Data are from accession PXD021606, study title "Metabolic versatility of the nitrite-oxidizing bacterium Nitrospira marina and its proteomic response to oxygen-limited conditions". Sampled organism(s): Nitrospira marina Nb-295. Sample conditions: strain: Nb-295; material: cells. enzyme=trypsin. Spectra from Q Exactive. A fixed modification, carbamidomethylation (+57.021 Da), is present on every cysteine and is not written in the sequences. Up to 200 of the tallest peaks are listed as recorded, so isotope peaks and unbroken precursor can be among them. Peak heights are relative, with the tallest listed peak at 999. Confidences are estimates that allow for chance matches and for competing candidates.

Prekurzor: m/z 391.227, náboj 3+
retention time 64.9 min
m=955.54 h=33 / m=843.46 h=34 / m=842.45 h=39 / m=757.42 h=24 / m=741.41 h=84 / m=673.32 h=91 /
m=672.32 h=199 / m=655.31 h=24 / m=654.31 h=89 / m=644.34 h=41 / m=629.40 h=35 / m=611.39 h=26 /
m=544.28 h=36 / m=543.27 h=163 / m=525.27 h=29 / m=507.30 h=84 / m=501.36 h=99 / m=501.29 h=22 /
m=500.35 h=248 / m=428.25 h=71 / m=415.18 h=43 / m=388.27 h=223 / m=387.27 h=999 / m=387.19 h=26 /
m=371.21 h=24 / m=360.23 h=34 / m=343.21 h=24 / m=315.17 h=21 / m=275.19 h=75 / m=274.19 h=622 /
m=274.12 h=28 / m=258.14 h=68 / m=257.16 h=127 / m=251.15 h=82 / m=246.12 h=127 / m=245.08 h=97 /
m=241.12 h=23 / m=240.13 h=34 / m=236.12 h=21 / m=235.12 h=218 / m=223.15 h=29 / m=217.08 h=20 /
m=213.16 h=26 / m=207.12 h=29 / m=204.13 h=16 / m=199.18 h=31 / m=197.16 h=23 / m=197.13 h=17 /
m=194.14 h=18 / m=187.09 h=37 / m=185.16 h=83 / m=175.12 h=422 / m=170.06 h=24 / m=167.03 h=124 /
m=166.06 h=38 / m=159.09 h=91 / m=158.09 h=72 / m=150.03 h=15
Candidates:
  KEGLDELIVR (0.99)
Formula: C51H90N14O17
Calculated monoisotopic mass: 1170.6608 Da
Explained intensity: 74%
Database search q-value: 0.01
Order taken from the database: K1-E2
Fragment matches: y3 387.27; y2 274.19; y1 175.12; y4 500.35; y3 13C 388.27; b6 672.32; b5 543.27; y2-NH3 257.16; y4 13C 501.36; int(DE) 245.08; b6 13C 673.32; b6-H2O 654.31; int(IV-CO) 185.16; y2 13C 275.19; y1-NH3 158.09; b4 428.25; b2 258.14; int(EGLD) 415.18; b5 13C 544.28; y5 629.40; b2-H2O 240.13; b5-H2O 525.27; y5-H2O 611.39; int(IV) 213.16; b6-H2O 13C 655.31; b2-NH3 241.12; b3 315.17; int(DE-CO) 217.08; y3²⁺ 194.14